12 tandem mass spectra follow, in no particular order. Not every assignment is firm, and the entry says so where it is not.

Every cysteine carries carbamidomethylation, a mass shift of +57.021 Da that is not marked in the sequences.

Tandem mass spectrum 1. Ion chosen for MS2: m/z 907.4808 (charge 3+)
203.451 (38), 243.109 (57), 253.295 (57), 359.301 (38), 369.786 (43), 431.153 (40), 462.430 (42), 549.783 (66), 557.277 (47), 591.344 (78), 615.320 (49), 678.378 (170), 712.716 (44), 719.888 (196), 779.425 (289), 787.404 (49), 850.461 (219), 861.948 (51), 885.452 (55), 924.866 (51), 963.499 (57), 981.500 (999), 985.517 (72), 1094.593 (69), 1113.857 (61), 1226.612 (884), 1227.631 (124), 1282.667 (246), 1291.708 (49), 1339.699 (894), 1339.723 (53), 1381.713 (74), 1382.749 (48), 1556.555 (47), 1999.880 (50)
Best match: IPNPTFSQVNQLVSTIMATSTTTLR (0.90)
Assigned peaks: 591.344 y(5); 678.378 y(6); 779.425 y(7); 850.461 y(8); 981.500 y(9); 1094.593 y(10); 1282.667 y(12); 885.452 b(8); 1226.612 b(11); 1339.699 b(12); 963.499 y(9)-H2O; 243.109 internal NQ

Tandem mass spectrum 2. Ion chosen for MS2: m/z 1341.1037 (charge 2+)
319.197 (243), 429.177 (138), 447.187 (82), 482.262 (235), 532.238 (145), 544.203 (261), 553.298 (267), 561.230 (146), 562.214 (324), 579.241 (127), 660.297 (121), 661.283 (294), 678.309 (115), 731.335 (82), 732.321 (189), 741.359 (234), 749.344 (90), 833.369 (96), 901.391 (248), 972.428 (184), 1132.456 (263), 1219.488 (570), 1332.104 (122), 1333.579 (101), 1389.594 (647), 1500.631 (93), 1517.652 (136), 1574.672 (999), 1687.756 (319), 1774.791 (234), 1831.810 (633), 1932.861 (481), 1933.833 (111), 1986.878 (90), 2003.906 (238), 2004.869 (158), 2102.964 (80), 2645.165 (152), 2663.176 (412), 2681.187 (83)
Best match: QSFTDVATGSLGQGLSCACGMAYTAK (0.99)
Assigned peaks: 319.197 y(3); 482.262 y(4); 553.298 y(5); 741.359 y(7); 901.391 y(8); 972.428 y(9); 1132.456 y(10); 1219.488 y(11); 1389.594 y(13); 1517.652 y(14); 1574.672 y(15); 1687.756 y(16); 1774.791 y(17); 1831.810 y(18); 1932.861 y(19); 2003.906 y(20); 2102.964 y(21); 579.241 b(5); 678.309 b(6); 749.344 b(7); 1500.631 y(14)-NH3; 1986.878 y(20)-NH3; 447.187 b(4)-NH3; 561.230 b(5)-H2O; 562.214 b(5)-NH3; 660.297 b(6)-H2O; 661.283 b(6)-NH3; 731.335 b(7)-H2O; 732.321 b(7)-NH3; 833.369 b(8)-NH3; 1332.104 precursor-H2O++; 2681.187 precursor

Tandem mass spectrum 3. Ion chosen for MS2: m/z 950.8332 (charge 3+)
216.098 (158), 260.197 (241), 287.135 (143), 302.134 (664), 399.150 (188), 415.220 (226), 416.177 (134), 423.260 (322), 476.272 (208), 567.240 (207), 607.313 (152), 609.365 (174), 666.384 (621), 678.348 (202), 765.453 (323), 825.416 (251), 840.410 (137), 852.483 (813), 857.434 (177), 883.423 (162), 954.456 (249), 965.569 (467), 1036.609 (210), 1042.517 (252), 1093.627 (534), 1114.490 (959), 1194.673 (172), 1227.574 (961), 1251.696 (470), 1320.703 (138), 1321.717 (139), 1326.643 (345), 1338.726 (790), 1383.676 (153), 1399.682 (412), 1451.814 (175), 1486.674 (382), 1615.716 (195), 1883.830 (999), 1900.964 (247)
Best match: SDVITNNLNASAQAISGTGALSVGSVYLK (0.99)
Assigned peaks: 260.197 y(2); 423.260 y(3); 609.365 y(5); 666.384 y(6); 765.453 y(7); 852.483 y(8); 965.569 y(9); 1036.609 y(10); 1093.627 y(11); 1194.673 y(12); 1251.696 y(13); 1338.726 y(14); 1451.814 y(15); 302.134 b(3); 415.220 b(4); 857.434 b(8); 1042.517 b(10); 1399.682 b(14); 840.410 b(8)-NH3; 954.456 b(9)-NH3; 216.098 internal TN; 287.135 internal SAQ

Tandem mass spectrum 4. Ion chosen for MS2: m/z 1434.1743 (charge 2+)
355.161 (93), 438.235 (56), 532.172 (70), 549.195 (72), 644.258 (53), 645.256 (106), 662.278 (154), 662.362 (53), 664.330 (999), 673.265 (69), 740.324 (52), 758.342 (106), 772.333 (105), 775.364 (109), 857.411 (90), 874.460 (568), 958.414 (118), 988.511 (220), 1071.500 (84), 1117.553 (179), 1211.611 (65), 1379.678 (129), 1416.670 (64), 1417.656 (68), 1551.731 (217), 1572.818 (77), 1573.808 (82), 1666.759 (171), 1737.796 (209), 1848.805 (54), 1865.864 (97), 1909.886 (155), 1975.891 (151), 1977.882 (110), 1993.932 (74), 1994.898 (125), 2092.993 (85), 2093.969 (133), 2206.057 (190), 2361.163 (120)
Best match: SSEMNILVQQADGDYVENPLPEQYK (0.99)
Assigned peaks: 438.235 y(3); 664.330 y(5); 874.460 y(7); 988.511 y(8); 1117.553 y(9); 1379.678 y(11); 1551.731 y(13); 1666.759 y(14); 1737.796 y(15); 1865.864 y(16); 1993.932 y(17); 2092.993 y(18); 2206.057 y(19); 549.195 b(5); 662.278 b(6); 775.364 b(7); 1848.805 y(16)-NH3; 532.172 b(5)-NH3; 645.256 b(6)-NH3; 758.342 b(7)-NH3; 857.411 b(8)-NH3; 1975.891 b(18)-H2O; 355.161 internal PEQ

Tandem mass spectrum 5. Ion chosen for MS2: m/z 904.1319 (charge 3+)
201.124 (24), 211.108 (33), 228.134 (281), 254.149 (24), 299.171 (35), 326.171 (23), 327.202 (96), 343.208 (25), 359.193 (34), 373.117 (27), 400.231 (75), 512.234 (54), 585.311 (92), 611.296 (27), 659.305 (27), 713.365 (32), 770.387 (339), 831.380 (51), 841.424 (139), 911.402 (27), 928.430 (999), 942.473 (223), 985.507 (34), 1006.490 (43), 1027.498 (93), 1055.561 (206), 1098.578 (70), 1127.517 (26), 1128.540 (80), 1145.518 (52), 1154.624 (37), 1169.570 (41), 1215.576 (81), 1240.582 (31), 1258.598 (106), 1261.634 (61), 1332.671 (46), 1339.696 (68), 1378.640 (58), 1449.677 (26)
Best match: ASISPCDVSEVILGQVLTAGQGQGPAR (0.99)
Assigned peaks: 343.208 y(3); 400.231 y(4); 585.311 y(6); 713.365 y(7); 770.387 y(8); 841.424 y(9); 942.473 y(10); 1055.561 y(11); 1154.624 y(12); 1339.696 y(14); 359.193 b(4); 1145.518 b(11); 1258.598 b(12); 254.149 b(3)-H2O; 1127.517 b(11)-H2O; 1240.582 b(12)-H2O; 299.171 internal LGQ; 373.117 internal PCD

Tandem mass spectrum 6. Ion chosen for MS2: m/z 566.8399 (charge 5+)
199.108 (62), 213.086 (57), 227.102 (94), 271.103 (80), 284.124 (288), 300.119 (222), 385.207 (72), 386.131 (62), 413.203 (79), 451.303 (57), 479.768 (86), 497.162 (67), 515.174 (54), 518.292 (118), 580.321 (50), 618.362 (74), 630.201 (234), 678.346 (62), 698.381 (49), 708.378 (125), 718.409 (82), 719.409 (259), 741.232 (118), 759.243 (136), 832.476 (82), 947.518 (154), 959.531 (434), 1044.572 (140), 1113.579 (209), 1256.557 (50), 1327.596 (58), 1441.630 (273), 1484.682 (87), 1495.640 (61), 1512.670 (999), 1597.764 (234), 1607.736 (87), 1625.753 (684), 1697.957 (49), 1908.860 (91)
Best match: DGNHSLFHNPHANALPEGYEDEDDH (0.90)
Assigned peaks: 271.103 y(2); 386.131 y(3); 515.174 y(4); 630.201 y(5); 759.243 y(6); 1256.557 b(11); 1327.596 b(12); 1441.630 b(13); 1512.670 b(14); 1625.753 b(15); 1908.860 b(18); 497.162 y(4)-H2O; 741.232 y(6)-H2O; 1495.640 b(14)-NH3; 1607.736 b(15)-H2O; 1484.682 a(14); 1597.764 a(15); 199.108 internal PE-CO; 227.102 internal PE; 284.124 internal PEG

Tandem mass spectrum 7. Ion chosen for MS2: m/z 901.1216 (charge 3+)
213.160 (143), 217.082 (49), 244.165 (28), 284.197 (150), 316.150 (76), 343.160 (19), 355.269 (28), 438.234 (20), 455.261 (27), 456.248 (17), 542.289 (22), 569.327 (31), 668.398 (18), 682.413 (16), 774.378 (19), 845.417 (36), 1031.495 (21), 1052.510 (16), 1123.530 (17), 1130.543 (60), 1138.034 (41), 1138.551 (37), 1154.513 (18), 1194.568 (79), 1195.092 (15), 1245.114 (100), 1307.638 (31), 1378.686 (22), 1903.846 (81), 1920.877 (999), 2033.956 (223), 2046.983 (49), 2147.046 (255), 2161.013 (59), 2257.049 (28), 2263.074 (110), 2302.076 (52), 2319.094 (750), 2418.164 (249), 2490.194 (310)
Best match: VLAVGDLLPNGNREVFCEMNGQLR (0.90)
Assigned peaks: 1154.513 y(9); 1920.877 y(16); 2033.956 y(17); 2147.046 y(18); 2319.094 y(20); 2418.164 y(21); 1245.114 y(22)++; 213.160 b(2); 284.197 b(3); 668.398 b(7); 1903.846 y(16)-NH3; 2302.076 y(20)-NH3; 343.160 internal AVGD

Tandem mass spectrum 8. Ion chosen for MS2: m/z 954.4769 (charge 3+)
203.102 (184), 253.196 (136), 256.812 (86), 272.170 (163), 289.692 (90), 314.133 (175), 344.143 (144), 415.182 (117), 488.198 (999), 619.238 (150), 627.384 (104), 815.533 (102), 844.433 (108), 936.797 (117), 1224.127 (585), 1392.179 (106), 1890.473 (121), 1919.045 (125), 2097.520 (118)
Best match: TPDTPFSLFEGMAGTVHFLADLIEPR (0.60)
Assigned peaks: 272.170 y(2); 627.384 y(5); 1224.127 y(22)++; 314.133 b(3); 415.182 b(4)

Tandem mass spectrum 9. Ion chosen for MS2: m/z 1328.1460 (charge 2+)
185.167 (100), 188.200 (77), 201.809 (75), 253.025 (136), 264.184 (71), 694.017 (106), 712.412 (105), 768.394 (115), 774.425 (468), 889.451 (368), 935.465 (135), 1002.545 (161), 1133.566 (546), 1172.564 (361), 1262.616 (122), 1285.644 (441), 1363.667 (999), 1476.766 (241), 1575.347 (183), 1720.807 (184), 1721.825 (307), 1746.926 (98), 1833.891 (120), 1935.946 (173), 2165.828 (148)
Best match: LVEDTYTLDEITEMLDGLCAVVR (0.90)
Assigned peaks: 774.425 y(7); 889.451 y(8); 1002.545 y(9); 1133.566 y(10); 1262.616 y(11); 1363.667 y(12); 1476.766 y(13); 1720.807 y(15); 1833.891 y(16); 935.465 b(8); 185.167 a(2)

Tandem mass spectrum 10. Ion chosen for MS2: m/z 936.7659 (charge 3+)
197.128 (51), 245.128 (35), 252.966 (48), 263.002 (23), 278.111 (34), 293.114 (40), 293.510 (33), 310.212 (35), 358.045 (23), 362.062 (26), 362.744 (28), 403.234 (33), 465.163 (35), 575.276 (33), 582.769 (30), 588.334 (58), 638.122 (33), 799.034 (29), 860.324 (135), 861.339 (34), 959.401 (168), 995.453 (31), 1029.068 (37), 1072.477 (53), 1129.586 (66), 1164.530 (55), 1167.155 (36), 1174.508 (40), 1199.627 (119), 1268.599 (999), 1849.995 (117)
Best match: VGSSMIAMMANAYNVPVLVCCETYK (0.90)
Assigned peaks: 860.324 y(6); 959.401 y(7); 1072.477 y(8); 1268.599 y(10); 575.276 b(6); 1164.530 b(12); 197.128 internal VP; 278.111 internal YN; 310.212 internal PVL

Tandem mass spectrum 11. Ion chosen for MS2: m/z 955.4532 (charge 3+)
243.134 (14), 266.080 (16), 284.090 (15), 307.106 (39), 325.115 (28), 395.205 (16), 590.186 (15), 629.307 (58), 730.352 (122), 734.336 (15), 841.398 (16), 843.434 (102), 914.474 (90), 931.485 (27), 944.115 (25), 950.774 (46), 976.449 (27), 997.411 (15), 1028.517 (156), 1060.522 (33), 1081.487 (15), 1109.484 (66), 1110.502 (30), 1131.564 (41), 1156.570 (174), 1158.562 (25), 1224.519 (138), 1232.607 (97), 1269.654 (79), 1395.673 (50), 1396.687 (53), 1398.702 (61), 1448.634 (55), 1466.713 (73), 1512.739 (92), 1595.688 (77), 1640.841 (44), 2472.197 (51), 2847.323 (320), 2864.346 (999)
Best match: NYDRDSSGTIDKNELQNALTSFGYR (0.99)
Assigned peaks: 395.205 y(3); 629.307 y(5); 730.352 y(6); 843.434 y(7); 914.474 y(8); 1028.517 y(9); 1156.570 y(10); 1269.654 y(11); 1398.702 y(12); 1512.739 y(13); 1640.841 y(14); 1158.562 y(21)++; 2472.197 y(22); 1109.484 b(10); 1224.519 b(11); 1595.688 b(14); 1448.634 b(13)-H2O; 1081.487 a(10); 2864.346 precursor; 243.134 internal EL

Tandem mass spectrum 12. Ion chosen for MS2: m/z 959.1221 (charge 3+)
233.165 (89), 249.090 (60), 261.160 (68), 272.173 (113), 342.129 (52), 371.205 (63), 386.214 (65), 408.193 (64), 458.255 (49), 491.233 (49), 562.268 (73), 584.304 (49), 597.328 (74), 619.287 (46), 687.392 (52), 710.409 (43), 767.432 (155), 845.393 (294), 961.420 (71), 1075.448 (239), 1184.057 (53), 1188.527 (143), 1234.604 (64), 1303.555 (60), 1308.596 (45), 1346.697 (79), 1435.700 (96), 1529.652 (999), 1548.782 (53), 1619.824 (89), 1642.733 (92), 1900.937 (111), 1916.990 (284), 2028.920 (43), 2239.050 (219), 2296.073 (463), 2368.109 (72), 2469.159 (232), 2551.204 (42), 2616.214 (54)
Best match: LFM[+15.9949]TAGPLEEKLPEDIDDGCEINPR (0.99)
Assigned peaks: 272.173 y(2); 386.214 y(3); 845.393 y(7); 1075.448 y(9); 1188.527 y(10); 1303.555 y(11); 1529.652 y(13); 1642.733 y(14); 2028.920 y(17); 2239.050 y(19); 2296.073 y(20); 1184.057 y(21)++; 261.160 b(2); 408.193 b(3); 1346.697 b(12); 2551.204 y(23)-CH4SO; 491.233 b(4)-H2O; 562.268 b(5)-H2O; 619.287 b(6)-H2O; 233.165 a(2); 249.090 internal M[+15.9949]T; 342.129 internal PED; 597.328 internal PLEEK; 710.409 internal PLEEKL

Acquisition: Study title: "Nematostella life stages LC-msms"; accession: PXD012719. This one is from Nematostella vectensis. The proteins underwent trypsin digestion. Instrument = Q Exactive. Fragment m/z values are singly charged equivalents where a charge could be assigned, and as recorded otherwise.